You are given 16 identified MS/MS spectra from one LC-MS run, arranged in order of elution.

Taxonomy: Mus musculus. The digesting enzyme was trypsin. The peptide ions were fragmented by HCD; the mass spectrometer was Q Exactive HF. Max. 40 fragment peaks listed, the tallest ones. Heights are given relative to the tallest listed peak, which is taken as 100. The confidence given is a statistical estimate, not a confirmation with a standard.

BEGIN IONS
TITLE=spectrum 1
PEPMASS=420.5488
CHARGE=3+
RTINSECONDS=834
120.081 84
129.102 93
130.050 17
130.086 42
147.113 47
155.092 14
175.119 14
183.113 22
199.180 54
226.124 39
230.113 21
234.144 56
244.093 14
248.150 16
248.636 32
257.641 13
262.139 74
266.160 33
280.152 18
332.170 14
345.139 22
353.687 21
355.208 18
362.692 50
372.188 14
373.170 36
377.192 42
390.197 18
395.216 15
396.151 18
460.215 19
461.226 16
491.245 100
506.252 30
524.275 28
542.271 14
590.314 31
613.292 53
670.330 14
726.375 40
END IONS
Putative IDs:
#1 HKFEQVTQDK: firm, 99%
Fragment annotation: y1 at 147.113, y2 at 262.139, y3 at 390.197, y4 at 491.245, y5 at 590.314, b2 at 266.160, b4 at 542.271, b5 at 670.330, y1-18 at 129.102, y1-17 at 130.086, y3-18 at 372.188, y3-17 at 373.170, b2-18 at 248.150, b3-18 at 395.216, internal TQ at 230.113, internal QD at 244.093, internal TQD at 345.139, imm F at 120.081

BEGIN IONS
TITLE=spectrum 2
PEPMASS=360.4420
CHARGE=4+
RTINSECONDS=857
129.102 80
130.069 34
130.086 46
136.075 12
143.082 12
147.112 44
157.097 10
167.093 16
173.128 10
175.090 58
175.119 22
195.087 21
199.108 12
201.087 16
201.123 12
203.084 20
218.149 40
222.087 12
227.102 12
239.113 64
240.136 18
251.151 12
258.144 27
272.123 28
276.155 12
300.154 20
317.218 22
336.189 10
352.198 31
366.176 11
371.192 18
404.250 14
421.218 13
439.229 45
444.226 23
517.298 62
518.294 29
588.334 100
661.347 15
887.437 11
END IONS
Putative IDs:
#1 ITHLSPEEQKEK: firm, 98%
Fragment annotation: y1 at 147.112, y2 at 276.155, y3 at 404.250, y5 at 661.347, y7 at 887.437, y7^2+ at 444.226, b3 at 352.198, y1-18 at 129.102, y1-17 at 130.086, y2-18 at 258.144, y2-17^2+ at 130.069, internal THLS at 439.229

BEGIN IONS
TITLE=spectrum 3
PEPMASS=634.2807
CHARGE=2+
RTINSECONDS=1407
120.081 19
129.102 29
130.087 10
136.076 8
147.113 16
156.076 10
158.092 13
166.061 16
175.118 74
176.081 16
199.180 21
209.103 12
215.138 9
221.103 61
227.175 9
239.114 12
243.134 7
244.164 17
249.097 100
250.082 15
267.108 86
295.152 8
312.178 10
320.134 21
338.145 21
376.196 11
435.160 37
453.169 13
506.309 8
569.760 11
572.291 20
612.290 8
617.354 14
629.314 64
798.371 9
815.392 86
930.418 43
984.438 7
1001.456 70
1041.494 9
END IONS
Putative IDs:
#1 EHADWGPYHR: firm, 99%
Fragment annotation: y1 at 175.118, y2 at 312.178, y4 at 572.291, y5 at 629.314, y6 at 815.392, y7 at 930.418, y8 at 1001.456, y9^2+ at 569.760, b2 at 267.108, b3 at 338.145, b4 at 453.169, y1-17 at 158.092, y2-17 at 295.152, y5-17 at 612.290, y6-17 at 798.371, y8-17 at 984.438, b2-18 at 249.097, b4-18 at 435.160, a2 at 239.114, internal HA at 209.103, imm Y at 136.076

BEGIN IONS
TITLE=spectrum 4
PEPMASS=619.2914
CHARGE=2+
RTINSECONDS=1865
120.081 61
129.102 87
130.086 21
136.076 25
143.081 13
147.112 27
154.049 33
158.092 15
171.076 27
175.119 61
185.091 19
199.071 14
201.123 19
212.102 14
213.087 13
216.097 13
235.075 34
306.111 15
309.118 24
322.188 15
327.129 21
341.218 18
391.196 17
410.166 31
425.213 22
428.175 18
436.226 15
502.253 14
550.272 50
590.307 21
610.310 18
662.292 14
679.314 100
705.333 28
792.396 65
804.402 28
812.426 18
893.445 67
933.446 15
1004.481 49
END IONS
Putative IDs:
#1 ESQTLENNFR: firm, 99%
Fragment annotation: y1 at 175.119, y2 at 322.188, y3 at 436.226, y4 at 550.272, y5 at 679.314, y6 at 792.396, y7 at 893.445, y1-17 at 158.092, y5-17 at 662.292, y8-17 at 1004.481, y8-18^2+ at 502.253, b2-18 at 199.071, b3-18 at 327.129, b4-18 at 428.175, internal SQ at 216.097, imm F at 120.081

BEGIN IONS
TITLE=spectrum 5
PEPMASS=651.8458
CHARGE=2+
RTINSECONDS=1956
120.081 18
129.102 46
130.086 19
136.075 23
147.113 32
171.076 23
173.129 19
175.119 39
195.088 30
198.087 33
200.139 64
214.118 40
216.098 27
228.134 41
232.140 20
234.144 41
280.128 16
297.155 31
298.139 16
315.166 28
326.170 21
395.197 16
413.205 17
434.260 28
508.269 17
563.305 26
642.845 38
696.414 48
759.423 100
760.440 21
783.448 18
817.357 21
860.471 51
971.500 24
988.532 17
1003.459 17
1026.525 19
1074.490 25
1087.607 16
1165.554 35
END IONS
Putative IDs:
#1 QSVQTPVESISK: firm, 99%
Fragment annotation: y1 at 147.113, y2 at 234.144, y4 at 434.260, y5 at 563.305, y7 at 759.423, y8 at 860.471, y9 at 988.532, y10 at 1087.607, b2 at 216.098, b3 at 315.166, y1-18 at 129.102, y1-17 at 130.086, y9-17 at 971.500, b2-18 at 198.087, b3-18 at 297.155, b3-17 at 298.139, precursor-18^2+ at 642.845, internal VQ-28 at 200.139, internal VQ at 228.134, internal PVE at 326.170, internal PVES at 413.205

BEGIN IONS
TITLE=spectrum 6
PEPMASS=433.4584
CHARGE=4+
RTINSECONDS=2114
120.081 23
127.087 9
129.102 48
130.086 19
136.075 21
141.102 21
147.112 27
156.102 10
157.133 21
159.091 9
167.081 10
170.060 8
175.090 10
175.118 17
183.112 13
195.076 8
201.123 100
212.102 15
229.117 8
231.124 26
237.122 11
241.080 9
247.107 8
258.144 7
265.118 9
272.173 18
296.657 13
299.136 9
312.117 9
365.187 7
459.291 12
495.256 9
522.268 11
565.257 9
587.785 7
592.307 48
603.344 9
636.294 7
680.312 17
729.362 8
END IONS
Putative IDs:
#1 DLQEAMADKHPNSFK: firm, 99%
Fragment annotation: y1 at 147.112, y4 at 495.256, y5 at 592.307, y5^2+ at 296.657, y6 at 729.362, y6^2+ at 365.187, y9^2+ at 522.268, y10^2+ at 587.785, b2 at 229.117, y1-18 at 129.102, y1-17 at 130.086, a2 at 201.123, internal PN at 212.102, internal PNS at 299.136, imm F at 120.081

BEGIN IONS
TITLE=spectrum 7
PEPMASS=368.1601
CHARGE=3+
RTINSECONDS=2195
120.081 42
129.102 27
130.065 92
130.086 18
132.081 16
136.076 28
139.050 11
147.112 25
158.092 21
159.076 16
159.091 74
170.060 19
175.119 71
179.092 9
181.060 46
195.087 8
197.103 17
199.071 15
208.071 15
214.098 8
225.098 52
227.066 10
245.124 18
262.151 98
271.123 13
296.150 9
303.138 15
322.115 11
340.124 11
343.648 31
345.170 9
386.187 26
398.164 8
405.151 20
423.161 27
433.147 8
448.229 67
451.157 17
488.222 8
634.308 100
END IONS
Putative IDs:
#1 EDSHWWSR: firm, 99%
Fragment annotation: y1 at 175.119, y2 at 262.151, y3 at 448.229, y4 at 634.308, y5^2+ at 386.187, y1-17 at 158.092, y2-17 at 245.124, b2-18 at 227.066, b4-18 at 451.157, internal SH-28 at 197.103, internal SH at 225.098, internal DSH-18 at 322.115, internal DSH at 340.124, imm W at 159.091

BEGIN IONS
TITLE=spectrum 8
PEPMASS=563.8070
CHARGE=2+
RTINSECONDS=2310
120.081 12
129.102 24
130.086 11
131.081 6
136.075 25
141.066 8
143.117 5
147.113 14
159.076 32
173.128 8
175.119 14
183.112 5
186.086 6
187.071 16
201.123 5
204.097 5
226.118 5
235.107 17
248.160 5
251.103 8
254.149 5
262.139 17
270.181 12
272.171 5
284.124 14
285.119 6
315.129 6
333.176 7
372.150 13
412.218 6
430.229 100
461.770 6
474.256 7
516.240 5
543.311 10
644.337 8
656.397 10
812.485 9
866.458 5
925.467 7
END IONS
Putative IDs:
#1 DAQGVLIPADK: firm, 99%
Fragment annotation: y1 at 147.113, y2 at 262.139, y3 at 333.176, y4 at 430.229, y5 at 543.311, y6 at 656.397, y8 at 812.485, b2 at 187.071, b3 at 315.129, b4 at 372.150, y1-18 at 129.102, y1-17 at 130.086, y4-18 at 412.218, y9-18^2+ at 461.770, a2 at 159.076, internal QG at 186.086, internal GVL at 270.181, internal PAD at 284.124

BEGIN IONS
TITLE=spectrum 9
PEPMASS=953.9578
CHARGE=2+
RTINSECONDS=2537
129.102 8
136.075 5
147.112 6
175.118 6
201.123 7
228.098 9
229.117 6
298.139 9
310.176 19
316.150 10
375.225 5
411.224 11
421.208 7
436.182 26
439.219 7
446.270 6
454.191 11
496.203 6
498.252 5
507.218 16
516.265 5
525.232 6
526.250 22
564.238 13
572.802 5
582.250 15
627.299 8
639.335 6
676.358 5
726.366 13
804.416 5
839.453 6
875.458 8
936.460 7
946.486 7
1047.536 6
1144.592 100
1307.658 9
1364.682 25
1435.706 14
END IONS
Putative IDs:
#1 EPSGTAGYPTAAQTEALSR: firm, 99%
Fragment annotation: y1 at 175.118, y4 at 446.270, y6 at 676.358, y7 at 804.416, y8 at 875.458, y9 at 946.486, y10 at 1047.536, y11 at 1144.592, y11^2+ at 572.802, y12 at 1307.658, y13 at 1364.682, y14 at 1435.706, b5-18 at 454.191, b6-18 at 525.232, b7-18 at 582.250, internal LS at 201.123, imm Y at 136.075

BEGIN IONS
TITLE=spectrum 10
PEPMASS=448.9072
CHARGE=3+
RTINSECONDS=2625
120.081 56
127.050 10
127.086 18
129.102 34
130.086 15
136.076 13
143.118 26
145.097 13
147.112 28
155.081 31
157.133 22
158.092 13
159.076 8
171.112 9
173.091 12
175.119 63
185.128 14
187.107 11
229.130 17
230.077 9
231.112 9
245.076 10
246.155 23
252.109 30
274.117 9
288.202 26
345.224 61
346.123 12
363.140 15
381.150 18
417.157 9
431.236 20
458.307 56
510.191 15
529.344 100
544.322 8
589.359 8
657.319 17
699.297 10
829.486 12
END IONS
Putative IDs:
#1 ATEDVGSGVALVAR: firm, 99%
Fragment annotation: y1 at 175.119, y2 at 246.155, y3 at 345.224, y4 at 458.307, y5 at 529.344, y9 at 829.486, b2 at 173.091, b4 at 417.157, y1-17 at 158.092, y2-17 at 229.130, b2-18 at 155.081, b8-18 at 699.297, a2 at 145.097, internal VA-28 at 143.118, internal AL-28 at 157.133, internal VA at 171.112, internal AL at 185.128, internal ED at 245.076, internal TED at 346.123

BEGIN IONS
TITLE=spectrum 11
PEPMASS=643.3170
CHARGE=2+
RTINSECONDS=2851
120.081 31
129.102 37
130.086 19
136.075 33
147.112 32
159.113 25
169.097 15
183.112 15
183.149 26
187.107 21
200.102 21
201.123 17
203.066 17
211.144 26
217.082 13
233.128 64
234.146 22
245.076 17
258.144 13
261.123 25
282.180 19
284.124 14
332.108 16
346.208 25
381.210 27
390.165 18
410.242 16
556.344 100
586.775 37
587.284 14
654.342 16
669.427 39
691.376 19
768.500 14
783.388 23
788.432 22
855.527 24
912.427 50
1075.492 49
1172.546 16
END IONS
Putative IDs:
#1 IPYEESSVFSK: firm, 99%
Fragment annotation: y1 at 147.112, y2 at 234.146, y3 at 381.210, y6 at 654.342, y7 at 783.388, y8 at 912.427, y9 at 1075.492, y10 at 1172.546, y10^2+ at 586.775, b2 at 211.144, y1-18 at 129.102, y1-17 at 130.086, a2 at 183.149, a3 at 346.208, internal ES at 217.082, internal PY-28 at 233.128, internal PY at 261.123, internal PYE at 390.165, imm F at 120.081, imm Y at 136.075
Probably co-isolated: VSDESVLPLAQK, charge 2, m/z 643.35; its peaks: b2 at 187.107, y5 at 556.344, y6 at 669.427, y7 at 768.500, y8 at 855.527

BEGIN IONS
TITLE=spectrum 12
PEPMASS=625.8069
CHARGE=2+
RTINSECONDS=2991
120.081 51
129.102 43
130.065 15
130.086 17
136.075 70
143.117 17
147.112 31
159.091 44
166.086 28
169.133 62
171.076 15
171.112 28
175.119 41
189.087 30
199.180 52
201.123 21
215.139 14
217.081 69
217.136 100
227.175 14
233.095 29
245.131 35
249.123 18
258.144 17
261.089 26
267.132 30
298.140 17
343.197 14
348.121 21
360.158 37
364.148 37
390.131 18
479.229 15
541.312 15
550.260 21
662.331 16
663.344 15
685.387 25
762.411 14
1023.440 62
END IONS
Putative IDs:
#1 MEEVVIAGMSGK: good, 90%
Fragment annotation: y1 at 147.112, y5 at 479.229, y6 at 550.260, y7 at 663.344, y8 at 762.411, b2 at 261.089, b3 at 390.131, y1-18 at 129.102, y1-17 at 130.086, a2 at 233.095

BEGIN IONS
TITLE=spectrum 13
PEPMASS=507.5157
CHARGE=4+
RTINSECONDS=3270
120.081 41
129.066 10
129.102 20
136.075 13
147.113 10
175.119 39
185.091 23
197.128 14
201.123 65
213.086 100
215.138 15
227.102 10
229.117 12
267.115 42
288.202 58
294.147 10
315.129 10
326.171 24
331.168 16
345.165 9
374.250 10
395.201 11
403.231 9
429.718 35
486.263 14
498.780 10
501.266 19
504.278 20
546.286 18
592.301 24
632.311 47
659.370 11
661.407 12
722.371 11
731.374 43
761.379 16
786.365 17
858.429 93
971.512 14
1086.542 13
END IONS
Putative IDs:
#1 KGESVMVLPDLPEEEAKR: firm, 99%
Fragment annotation: y1 at 175.119, y3 at 374.250, y6 at 761.379, y7 at 858.429, y7^2+ at 429.718, y8 at 971.512, y8^2+ at 486.263, y9 at 1086.542, y10^2+ at 592.301, y10^3+ at 395.201, b5 at 501.266, b6 at 632.311, b7 at 731.374, internal LPD at 326.171

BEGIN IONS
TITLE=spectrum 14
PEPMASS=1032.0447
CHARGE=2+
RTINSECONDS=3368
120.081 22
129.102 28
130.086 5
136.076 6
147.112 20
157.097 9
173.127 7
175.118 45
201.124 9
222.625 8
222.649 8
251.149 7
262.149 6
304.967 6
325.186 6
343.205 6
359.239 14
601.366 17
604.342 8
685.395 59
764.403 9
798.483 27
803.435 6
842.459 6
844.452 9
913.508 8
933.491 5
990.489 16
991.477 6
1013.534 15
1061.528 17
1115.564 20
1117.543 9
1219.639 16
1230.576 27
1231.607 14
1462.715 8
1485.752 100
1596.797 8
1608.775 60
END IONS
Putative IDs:
#1 IHLREDLVQDQDLEAIR: good, 90%
Fragment annotation: y1 at 175.118, y3 at 359.239, y5 at 601.366, y7 at 844.452, b2 at 251.149, b6 at 764.403, b10 at 1219.639, b12 at 1462.715

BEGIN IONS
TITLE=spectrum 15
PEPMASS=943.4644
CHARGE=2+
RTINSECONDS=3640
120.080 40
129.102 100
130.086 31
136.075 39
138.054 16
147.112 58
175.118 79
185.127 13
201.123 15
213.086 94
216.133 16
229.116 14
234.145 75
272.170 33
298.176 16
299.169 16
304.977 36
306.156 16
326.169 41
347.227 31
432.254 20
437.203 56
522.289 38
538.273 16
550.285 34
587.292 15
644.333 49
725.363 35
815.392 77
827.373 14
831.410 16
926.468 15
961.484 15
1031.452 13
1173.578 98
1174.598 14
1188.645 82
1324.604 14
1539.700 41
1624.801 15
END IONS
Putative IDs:
#1 [-17.0265]-QIPDLYPDRNESQISK: firm, 99%
Fragment annotation: y1 at 147.112, y2 at 234.145, y3 at 347.227, y10 at 1173.578, y10^2+ at 587.292, y12^2+ at 725.363, y14^2+ at 831.410, b4 at 437.203, b5 at 550.285, b11 at 1324.604, b13 at 1539.700, y1-18 at 129.102, y1-17 at 130.086, y2-18 at 216.133, a5 at 522.289, internal IPD at 326.169, imm Y at 136.075

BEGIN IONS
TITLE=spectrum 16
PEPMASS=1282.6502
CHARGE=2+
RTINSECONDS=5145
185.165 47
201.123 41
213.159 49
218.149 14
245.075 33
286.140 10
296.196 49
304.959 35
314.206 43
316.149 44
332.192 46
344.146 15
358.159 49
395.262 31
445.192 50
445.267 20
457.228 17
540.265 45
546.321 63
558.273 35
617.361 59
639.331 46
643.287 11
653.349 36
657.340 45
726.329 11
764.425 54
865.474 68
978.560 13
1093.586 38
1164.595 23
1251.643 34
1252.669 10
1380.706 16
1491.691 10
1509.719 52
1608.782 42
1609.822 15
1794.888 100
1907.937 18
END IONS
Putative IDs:
#1 LVTVDEIGEVEESADITFATLNAK: firm, 99%
Fragment annotation: y2 at 218.149, y3 at 332.192, y5 at 546.321, y6 at 617.361, y7 at 764.425, y8 at 865.474, y9 at 978.560, y10 at 1093.586, y12 at 1251.643, y13 at 1380.706, y14 at 1509.719, y15 at 1608.782, y17 at 1794.888, y18 at 1907.937, b2 at 213.159, b3 at 314.206, b6 at 657.340, y2-17 at 201.123, b3-18 at 296.196, b4-18 at 395.262, b6-18 at 639.331, a2 at 185.165, internal DE at 245.075, internal GEV at 286.140, internal TVD at 316.149, internal VDE at 344.146, internal DEI at 358.159, internal TVDE at 445.192, internal VDEI at 457.228